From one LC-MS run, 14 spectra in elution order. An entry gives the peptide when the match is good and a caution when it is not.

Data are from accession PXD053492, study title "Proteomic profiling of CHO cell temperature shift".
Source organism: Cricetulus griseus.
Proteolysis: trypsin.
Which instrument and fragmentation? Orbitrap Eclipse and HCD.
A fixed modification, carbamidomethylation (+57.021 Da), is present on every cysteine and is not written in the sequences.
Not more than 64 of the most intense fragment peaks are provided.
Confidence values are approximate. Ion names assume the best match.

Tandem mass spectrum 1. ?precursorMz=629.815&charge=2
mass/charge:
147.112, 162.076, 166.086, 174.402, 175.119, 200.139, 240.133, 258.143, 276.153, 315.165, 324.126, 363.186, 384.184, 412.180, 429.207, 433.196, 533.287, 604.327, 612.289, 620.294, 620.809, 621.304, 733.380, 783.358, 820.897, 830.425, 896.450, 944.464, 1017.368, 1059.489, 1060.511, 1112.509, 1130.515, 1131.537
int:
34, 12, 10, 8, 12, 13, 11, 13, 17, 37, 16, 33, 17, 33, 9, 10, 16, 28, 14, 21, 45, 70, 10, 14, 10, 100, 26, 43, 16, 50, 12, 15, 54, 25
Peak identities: y1 +K at 147.112; y2 +E at 276.153; y3 +S at 363.186; y5 +GL at 533.287; y6 +A at 604.327; y8 +PE at 830.425; y9 +N at 944.464; y10 +D at 1059.489; y11 +A at 1130.515; b2 +KA at 200.139; b3 +D at 315.165; b4 +N at 429.207; b8 at 783.358; b9 +L at 896.450; b11 +SE at 1112.509; y2-H2O at 258.143; b4-NH3 at 412.180; precursor-H2O++ at 620.809; precursor-NH3++ at 621.304
Hits:
* KADNPEAGLSEK - confident, 99%
Backbone bonds with an ion: 10 of 11

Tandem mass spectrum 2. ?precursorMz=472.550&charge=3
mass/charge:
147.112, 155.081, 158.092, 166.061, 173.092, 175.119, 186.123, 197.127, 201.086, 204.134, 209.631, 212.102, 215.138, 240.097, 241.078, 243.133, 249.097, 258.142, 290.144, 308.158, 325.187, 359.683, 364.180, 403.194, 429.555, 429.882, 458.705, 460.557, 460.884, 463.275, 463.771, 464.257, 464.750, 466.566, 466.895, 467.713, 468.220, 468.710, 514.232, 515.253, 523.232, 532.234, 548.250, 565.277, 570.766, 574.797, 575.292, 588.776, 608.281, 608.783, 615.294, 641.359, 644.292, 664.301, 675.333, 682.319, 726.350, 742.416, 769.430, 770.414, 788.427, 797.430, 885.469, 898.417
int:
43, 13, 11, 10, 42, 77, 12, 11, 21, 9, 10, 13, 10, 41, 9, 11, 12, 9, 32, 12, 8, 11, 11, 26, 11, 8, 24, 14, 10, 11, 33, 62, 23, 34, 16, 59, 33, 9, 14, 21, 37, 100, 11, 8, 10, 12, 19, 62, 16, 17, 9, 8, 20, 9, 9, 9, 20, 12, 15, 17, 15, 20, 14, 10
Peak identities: y1 +R at 175.119; y2 +D at 290.144; y6 at 726.350; y11++ at 608.281; b2 +AE at 201.086; y1-NH3 at 158.092; a2 at 173.092; y11++ 13C at 608.783
Hits:
* AESTETAHAIDDR - probable, 90%
Backbone bonds with an ion: 4 of 12

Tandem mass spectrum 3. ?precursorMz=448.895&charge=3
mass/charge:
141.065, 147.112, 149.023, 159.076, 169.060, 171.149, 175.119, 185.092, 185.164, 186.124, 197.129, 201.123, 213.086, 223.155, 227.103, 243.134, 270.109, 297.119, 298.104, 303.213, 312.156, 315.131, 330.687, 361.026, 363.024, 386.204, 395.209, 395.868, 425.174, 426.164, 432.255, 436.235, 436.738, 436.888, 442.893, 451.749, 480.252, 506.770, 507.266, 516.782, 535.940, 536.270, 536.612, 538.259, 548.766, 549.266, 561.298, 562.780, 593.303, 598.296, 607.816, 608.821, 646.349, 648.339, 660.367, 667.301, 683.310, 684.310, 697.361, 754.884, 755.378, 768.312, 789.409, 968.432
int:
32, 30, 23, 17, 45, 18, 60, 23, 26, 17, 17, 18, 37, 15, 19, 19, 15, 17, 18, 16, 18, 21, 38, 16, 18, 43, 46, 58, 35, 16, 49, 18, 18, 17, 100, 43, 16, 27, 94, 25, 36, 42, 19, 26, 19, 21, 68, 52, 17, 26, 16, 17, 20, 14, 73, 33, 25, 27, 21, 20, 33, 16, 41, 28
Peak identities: y1 +R at 175.119; y3 +KE at 432.255; y4 +E at 561.298; y5 +V at 660.367; y5++ at 330.687; y6 +E at 789.409; y6++ at 395.209; y7++ +L at 451.749; b3 +QGE at 315.131; y6-H2O++ at 386.204; y8-H2O++ at 506.770; y8-NH3++ at 507.266; b2-NH3 at 169.060; b3-H2O at 297.119; b3-NH3 at 298.104; b4-H2O at 425.174; b4-NH3 at 426.164; b5-H2O at 538.259; b6-H2O at 667.301; precursor-H2O+++ at 442.893; int. LE at 243.134
Hits:
* QGEQLEVEKER - confident, 99%
Backbone bonds with an ion: 7 of 10

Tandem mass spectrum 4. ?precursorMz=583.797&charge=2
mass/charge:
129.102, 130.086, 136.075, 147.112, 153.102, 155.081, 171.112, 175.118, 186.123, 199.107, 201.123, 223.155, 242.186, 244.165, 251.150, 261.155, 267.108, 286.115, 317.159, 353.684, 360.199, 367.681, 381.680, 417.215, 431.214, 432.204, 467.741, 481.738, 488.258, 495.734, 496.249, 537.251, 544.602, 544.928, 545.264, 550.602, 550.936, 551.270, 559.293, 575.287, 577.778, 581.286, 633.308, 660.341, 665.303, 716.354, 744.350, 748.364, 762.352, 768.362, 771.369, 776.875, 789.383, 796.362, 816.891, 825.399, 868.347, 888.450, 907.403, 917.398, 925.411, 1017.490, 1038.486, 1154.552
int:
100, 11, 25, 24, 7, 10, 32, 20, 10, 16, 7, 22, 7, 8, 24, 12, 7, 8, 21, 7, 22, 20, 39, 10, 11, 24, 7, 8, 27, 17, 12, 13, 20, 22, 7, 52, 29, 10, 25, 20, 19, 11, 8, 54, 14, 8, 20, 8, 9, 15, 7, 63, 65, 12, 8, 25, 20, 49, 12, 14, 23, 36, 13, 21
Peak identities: y1 +K at 147.112; y7 at 796.362; y8 +E at 925.411; y9 +L at 1038.486; b2 +KL at 242.186; y1-H2O at 129.102; y1-NH3 at 130.086; y8-H2O at 907.403; b7-NH3 at 771.369; precursor-NH3++ at 575.287
Hits:
* KLEMATNMTK - probable, 90%
Backbone bonds with an ion: 4 of 9

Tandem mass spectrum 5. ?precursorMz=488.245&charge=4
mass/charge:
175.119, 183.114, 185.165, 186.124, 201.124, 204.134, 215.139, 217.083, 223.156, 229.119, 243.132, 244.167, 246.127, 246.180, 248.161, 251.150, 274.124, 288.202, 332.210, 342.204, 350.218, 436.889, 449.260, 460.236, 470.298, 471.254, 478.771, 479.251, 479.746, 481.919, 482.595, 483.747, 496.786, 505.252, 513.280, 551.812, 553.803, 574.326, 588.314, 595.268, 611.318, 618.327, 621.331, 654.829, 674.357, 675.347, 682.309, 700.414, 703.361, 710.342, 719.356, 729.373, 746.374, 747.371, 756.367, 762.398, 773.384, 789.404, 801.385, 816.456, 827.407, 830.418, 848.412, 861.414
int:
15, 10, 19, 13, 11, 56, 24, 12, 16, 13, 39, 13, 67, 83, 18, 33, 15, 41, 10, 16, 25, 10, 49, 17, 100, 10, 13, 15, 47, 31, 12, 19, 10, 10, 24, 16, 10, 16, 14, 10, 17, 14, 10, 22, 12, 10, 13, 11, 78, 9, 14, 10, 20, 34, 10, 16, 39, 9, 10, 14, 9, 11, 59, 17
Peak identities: y2 +TK at 248.161; y5 +EML at 621.331; y9++ at 553.803; y10++ +D at 611.318; y11++ +S at 654.829; y11+++ at 436.889; y12++ +E at 719.356; b2 +HL at 251.150; b3 +V at 350.218; b4 +Y at 513.280; y12-H2O++ at 710.342; b3-H2O at 332.210; a2 at 223.156; precursor-H2O++++ at 483.747
Hits:
* HLVYESDKNKDEMLTK - confident, 99%
Backbone bonds with an ion: 8 of 15

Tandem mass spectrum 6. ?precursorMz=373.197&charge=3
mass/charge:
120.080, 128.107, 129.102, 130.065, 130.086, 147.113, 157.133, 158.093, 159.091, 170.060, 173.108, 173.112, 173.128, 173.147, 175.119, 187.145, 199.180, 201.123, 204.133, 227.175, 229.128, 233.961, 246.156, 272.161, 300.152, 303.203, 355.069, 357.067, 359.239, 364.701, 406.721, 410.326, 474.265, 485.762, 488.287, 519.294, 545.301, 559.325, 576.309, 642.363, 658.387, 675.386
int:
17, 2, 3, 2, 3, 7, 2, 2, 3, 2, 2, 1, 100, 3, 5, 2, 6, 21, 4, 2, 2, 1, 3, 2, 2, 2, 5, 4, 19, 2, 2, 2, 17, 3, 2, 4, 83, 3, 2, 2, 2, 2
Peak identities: y1 +K at 147.113; y2 +G at 204.133; y3 +V at 303.203; y5 +SW at 576.309; y6 +V at 675.386; y7++ +H at 406.721; y9++ +TG at 485.762; y1-H2O at 129.102; y1-NH3 at 130.086; immonium F at 120.080; immonium W at 159.091
Hits:
* FTGHVSWVGK - probable, 90%
Backbone bonds with an ion: 7 of 9

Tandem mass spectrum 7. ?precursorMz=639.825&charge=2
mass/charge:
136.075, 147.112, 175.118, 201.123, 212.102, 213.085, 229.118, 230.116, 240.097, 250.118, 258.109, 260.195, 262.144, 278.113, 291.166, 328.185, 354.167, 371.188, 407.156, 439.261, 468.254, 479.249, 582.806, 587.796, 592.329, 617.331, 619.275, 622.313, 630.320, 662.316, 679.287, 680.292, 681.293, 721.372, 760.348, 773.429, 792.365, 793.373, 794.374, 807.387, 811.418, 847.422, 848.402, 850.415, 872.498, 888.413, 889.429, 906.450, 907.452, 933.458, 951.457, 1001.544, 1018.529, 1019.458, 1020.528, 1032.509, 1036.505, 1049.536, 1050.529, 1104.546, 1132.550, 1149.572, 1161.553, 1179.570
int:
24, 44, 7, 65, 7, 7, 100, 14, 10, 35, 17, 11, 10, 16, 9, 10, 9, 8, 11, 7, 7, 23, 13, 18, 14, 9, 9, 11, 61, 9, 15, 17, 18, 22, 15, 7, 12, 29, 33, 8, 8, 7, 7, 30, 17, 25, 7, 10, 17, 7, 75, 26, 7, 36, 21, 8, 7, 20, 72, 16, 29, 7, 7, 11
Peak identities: y1 +K at 147.112; y3 +SG at 291.166; y5 +ST at 479.249; y6 +L at 592.329; y7 +E at 721.372; y8 +E at 850.415; y9 +T at 951.457; y10 +V at 1050.529; y11 +E at 1179.570; b2 +VE at 229.118; b3 +V at 328.185; y9-H2O at 933.458; y10-H2O at 1032.509; y11-H2O at 1161.553; a2 at 201.123
Hits:
* VEVTEELSTSGK - confident, 99%
Backbone bonds with an ion: 9 of 11

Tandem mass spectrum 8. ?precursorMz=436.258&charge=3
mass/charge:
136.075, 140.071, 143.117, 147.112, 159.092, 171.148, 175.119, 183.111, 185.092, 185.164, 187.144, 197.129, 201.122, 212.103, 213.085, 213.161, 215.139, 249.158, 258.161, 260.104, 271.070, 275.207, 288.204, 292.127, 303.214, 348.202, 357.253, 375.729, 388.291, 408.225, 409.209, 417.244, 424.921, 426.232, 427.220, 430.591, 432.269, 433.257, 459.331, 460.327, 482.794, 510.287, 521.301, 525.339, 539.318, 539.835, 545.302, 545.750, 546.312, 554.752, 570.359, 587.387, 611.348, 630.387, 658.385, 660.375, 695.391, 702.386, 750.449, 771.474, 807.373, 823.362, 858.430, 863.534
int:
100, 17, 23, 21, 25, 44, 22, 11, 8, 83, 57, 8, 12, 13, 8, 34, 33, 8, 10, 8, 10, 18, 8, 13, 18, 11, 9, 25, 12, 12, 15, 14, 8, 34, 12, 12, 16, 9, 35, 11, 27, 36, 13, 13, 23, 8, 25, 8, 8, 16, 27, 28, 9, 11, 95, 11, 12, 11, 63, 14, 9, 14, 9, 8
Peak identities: y1 +K at 147.112; y2 +K at 275.207; y3 +L at 388.291; y4 +A at 459.331; y5 +Q at 587.387; y6 +Y at 750.449; y6++ at 375.729; y7 +I at 863.534; y7++ at 432.269; y8++ +T at 482.794; y5-NH3 at 570.359; b2-H2O at 212.103; b2-NH3 at 213.085; b4-H2O at 426.232; b4-NH3 at 427.220; b5-H2O at 539.318; b6-H2O at 702.386; precursor-NH3+++ at 430.591; immonium Y at 136.075
Hits:
* QTLTIYQALKK - probable, 90%
Backbone bonds with an ion: 8 of 10
Likely interfering peptide: VILQELR (2+), giving y1 at 175.119; b2 at 213.161; y2 at 288.204; y3 at 417.244; y4 at 545.302; y5 at 658.385; y6 at 771.474

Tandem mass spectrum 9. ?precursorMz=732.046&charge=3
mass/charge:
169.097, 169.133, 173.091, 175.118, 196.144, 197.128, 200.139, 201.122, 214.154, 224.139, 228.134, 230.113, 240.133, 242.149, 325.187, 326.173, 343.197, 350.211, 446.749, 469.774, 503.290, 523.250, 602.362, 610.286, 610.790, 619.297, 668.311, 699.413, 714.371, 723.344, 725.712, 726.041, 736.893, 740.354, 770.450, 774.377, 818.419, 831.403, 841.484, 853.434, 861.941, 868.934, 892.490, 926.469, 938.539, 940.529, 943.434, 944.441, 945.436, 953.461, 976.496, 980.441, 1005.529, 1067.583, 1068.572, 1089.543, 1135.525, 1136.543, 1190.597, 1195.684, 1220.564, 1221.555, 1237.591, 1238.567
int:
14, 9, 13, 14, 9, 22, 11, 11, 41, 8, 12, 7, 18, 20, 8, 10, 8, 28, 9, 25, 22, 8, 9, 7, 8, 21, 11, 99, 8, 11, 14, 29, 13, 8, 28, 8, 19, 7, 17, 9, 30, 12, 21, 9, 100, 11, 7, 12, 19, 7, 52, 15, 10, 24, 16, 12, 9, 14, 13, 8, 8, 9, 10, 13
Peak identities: y1 +R at 175.118; y7 at 892.490; y7++ at 446.749; y9 +DE at 1136.543; y15++ at 868.934; a2 at 201.122; precursor-H2O+++ at 726.041
Hits:
* DLTKPTITTSDEPDTLYKR - possible, 60%

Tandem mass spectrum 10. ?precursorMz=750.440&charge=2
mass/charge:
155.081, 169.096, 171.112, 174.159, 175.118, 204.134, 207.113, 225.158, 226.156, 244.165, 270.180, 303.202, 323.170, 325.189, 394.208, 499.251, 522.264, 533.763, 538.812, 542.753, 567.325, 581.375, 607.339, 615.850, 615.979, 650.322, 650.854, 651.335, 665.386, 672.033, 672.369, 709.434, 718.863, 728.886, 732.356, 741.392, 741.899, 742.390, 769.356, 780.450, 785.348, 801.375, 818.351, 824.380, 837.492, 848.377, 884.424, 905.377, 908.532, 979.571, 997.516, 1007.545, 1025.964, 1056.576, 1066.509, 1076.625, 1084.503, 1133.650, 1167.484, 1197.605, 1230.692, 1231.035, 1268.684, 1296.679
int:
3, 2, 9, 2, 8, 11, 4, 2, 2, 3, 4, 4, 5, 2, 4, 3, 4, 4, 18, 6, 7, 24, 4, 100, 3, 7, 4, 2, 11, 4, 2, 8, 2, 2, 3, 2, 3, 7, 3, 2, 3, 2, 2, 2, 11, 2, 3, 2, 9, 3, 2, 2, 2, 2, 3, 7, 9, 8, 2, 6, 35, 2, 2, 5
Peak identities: y1 +R at 175.118; y5 at 581.375; y6 +Q at 709.434; y7 +Q at 837.492; y8 +A at 908.532; y9 +A at 979.571; y10 +P at 1076.625; y10++ at 538.812; y11 +G at 1133.650; y11++ at 567.325; y12 +P at 1230.692; y12++ at 615.850; y13++ +V at 665.386; b2 +GI at 171.112; b3 +V at 270.180; y12-NH3++ at 607.339; int. PG at 155.081; int. PA at 169.096; int. QPP at 323.170; int. PGPAA at 394.208; int. PGPAAQ at 522.264
Hits:
* GIVPGPAAQQPPVIR - confident, 99%
Backbone bonds with an ion: 10 of 14

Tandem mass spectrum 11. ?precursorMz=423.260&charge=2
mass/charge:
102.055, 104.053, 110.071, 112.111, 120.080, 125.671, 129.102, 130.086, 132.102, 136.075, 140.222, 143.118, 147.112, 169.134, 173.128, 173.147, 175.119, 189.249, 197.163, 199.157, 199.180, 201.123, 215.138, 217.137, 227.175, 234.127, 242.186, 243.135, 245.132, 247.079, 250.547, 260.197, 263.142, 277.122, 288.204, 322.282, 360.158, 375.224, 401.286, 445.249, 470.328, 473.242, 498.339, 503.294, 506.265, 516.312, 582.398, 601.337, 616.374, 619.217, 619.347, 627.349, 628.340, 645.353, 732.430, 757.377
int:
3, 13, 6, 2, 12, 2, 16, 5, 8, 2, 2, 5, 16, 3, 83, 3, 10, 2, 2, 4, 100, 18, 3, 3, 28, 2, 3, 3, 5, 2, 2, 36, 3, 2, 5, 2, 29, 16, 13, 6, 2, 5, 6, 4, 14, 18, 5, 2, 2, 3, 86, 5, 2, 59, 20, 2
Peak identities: y1 +K at 147.112; y2 +L at 260.197; y3 +D at 375.224; y4 +M at 506.265; y5 +L at 619.347; y6 +I at 732.430; b2 +LI at 227.175; y1-H2O at 129.102; y1-NH3 at 130.086; y2-H2O at 242.186; y5-H2O at 601.337; a2 at 199.180; int. LM-CO at 217.137; int. LM at 245.132; int. LMD at 360.158; int. ILMD at 473.242; immonium M at 104.053
Hits:
* LILMDLK - confident, 99%
Backbone bonds with an ion: 6 of 6

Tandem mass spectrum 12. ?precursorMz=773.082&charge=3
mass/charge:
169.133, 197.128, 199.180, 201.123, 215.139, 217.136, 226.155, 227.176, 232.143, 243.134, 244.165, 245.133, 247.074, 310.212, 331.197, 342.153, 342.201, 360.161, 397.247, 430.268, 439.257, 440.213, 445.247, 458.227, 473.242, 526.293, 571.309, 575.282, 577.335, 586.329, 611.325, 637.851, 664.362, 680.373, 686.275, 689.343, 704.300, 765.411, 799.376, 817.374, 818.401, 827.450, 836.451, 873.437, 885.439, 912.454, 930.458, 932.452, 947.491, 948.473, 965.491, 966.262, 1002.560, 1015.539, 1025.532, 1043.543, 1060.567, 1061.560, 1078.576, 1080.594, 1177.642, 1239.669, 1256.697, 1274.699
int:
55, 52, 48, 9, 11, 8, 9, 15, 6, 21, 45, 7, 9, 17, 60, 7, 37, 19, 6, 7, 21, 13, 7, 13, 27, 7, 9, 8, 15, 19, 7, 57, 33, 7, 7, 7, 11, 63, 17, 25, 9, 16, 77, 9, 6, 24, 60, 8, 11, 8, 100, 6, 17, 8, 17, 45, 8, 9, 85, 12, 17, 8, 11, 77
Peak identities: y2 +PK at 244.165; y3 +S at 331.197; y4 +V at 430.268; y5 +F at 577.335; y6 +S at 664.362; y7 +T at 765.411; y8 +A at 836.451; y9 +E at 965.491; y10 +I at 1078.576; y11 +V at 1177.642; y12 +P at 1274.699; y12++ at 637.851; b2 +LI at 227.176; b3 +D at 342.201; b4 +M at 473.242; b5 +L at 586.329; b8 +SEA at 873.437; b9 +G at 930.458; b10 +L at 1043.543; b12 +PV at 1239.669; y2-H2O at 226.155; y9-NH3 at 948.473; y10-H2O at 1060.567; y12-H2O at 1256.697; b9-H2O at 912.454; b10-H2O at 1025.532; a2 at 199.180; a4 at 445.247; int. PV-CO at 169.133; int. PV at 197.128; int. LS at 201.123; int. IE-CO at 215.139; int. ML-CO at 217.136; int. IE at 243.134; int. ML at 245.133; int. DM at 247.074; int. LPV at 310.212; int. IDM at 360.161; int. PVIE at 439.257
Hits:
* LIDMLSEAGLPVIEATSFVSPK - confident, 99%
Backbone bonds with an ion: 17 of 21

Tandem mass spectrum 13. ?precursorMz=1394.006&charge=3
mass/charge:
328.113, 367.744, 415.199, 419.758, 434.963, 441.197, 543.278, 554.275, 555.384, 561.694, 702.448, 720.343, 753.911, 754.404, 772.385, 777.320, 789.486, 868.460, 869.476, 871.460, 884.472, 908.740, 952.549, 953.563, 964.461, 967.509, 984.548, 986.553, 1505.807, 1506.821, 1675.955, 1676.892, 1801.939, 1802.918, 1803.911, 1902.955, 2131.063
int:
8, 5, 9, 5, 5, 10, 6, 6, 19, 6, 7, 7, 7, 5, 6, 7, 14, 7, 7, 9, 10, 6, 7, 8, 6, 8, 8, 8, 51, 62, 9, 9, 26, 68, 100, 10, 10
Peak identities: y5 at 555.384; y6 +F at 702.448; y7 +S at 789.486; y8 +Y at 952.549; y13 at 1505.807; y15 +GI at 1675.955; b3 +DIW at 415.199; b6 +FGT at 720.343; int. PDD at 328.113; int. IPDD at 441.197; y13 13C at 1506.821
Hits:
* DIWFGTPEGEFVSM(ox)GVISDGNSYGIPDDLLYSFPVVIK - possible, 60%

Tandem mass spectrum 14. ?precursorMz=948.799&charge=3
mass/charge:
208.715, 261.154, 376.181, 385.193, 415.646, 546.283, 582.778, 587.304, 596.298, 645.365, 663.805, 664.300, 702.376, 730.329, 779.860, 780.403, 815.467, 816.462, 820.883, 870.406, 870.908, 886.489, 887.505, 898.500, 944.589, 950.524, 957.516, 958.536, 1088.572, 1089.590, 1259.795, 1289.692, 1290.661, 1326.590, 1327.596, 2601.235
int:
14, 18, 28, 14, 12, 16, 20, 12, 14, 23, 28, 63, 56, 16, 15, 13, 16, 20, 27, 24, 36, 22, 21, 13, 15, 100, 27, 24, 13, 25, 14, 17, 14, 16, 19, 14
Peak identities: y3 +GGK at 261.154; y4 +D at 376.181; y6 +AV at 546.283; y7 +V at 645.365; y8 +G at 702.376; y9 +L at 815.467; y10 +A at 886.489; y11 +A at 957.516; y12 +M at 1088.572; b7 at 596.298; b14 at 1326.590; b14 13C at 1327.596
Hits:
* LPGEGAALADACEAMVTVMAALGVAVDGGK - probable, 90%
Backbone bonds with an ion: 11 of 29